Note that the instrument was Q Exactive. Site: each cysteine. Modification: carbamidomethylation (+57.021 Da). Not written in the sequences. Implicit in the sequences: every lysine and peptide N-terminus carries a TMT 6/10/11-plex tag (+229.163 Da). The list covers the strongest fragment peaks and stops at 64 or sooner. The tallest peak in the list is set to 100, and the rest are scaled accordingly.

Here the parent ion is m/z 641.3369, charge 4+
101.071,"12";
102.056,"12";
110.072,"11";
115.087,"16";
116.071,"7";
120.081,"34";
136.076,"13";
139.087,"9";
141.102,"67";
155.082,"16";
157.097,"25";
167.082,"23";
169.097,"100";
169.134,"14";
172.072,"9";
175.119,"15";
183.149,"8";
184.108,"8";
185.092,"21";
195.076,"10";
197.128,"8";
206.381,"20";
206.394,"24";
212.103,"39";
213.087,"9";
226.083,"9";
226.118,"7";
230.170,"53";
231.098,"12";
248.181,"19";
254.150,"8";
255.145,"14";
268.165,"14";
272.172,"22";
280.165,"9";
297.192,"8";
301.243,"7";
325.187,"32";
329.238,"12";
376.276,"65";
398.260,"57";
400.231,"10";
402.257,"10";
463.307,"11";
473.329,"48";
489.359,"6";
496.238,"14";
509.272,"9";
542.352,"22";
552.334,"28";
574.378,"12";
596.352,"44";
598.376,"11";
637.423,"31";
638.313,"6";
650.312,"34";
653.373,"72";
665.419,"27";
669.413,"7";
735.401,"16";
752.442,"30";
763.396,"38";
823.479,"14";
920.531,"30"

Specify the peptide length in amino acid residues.
Its length is 23 residues.

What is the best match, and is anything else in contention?
VS(ph)PGLPSPNLENGAPAVGPVQPR
Est. probability: 0.99

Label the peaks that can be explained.
175.119 y1+ +R | 272.172 y2+ +P | 400.231 y3+ +Q | 596.352 y5+ +PV | 653.373 y6+ +G | 752.442 y7+ +V | 823.479 y8+ +A | 920.531 y9+ +P | 329.238 b1+ +V | 496.238 b2+ +S(ph) | 650.312 b4+ +PG | 763.396 b5+ +L | 255.145 y2-NH3+ | 398.260 b2-H3PO4+ | 552.334 b4-H3PO4+ | 665.419 b5-H3PO4+ | 301.243 a1+ | 735.401 a5+ | 226.118 internal-GAP | 254.150 internal-VGP | 268.165 internal-PGL | 325.187 internal-PNL | 509.272 internal-PSPNL | 638.313 internal-PSPNLE | 101.071 imm. Q | 102.056 imm. E | 230.170 intact tag

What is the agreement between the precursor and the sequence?
We calculate m/z 641.3374, so the error is -0.8 ppm.

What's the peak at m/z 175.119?
The ion at m/z 175.119 is y1+, corresponding to the last residue (R), charge 1+.